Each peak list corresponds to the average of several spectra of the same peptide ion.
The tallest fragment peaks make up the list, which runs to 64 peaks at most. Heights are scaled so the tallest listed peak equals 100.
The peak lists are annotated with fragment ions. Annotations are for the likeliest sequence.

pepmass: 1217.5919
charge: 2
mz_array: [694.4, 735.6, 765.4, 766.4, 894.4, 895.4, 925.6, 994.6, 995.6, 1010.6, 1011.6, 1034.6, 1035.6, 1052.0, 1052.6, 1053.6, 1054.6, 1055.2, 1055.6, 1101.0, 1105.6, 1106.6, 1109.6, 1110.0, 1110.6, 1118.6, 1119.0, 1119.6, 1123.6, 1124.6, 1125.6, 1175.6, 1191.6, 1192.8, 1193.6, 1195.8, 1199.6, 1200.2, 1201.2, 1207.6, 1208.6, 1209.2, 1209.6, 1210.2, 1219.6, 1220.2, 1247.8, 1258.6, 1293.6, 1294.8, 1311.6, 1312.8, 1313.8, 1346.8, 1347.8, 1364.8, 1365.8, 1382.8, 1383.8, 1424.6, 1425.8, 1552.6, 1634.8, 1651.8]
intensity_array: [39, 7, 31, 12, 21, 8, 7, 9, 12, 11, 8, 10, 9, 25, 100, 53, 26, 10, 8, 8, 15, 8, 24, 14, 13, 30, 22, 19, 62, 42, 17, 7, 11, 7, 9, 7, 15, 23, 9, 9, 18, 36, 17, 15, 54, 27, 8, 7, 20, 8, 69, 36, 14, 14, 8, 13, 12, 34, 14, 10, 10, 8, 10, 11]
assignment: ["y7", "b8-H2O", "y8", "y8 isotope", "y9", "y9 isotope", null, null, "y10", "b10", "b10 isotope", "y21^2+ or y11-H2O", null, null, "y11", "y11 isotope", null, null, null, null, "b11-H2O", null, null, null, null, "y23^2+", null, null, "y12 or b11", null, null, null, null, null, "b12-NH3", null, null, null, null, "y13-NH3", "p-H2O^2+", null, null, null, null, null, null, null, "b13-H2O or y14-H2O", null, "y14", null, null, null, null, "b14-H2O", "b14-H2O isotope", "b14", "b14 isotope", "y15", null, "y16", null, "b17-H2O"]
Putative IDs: {"VVPAADLSEQISTAGTEASGTGNMK": "secure, 99%"}
Modifications: none
Monoisotopic mass: 2433.1693 Da
Backbone bonds with an ion: 9 of 24
Residues the ladder does not order: P3-E9, S12-A14, S19-K25

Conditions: Sample origin: Danio rerio. Precursor fragmentation: CID. Fragments were measured at unit resolution, so match them within 0.5 m/z.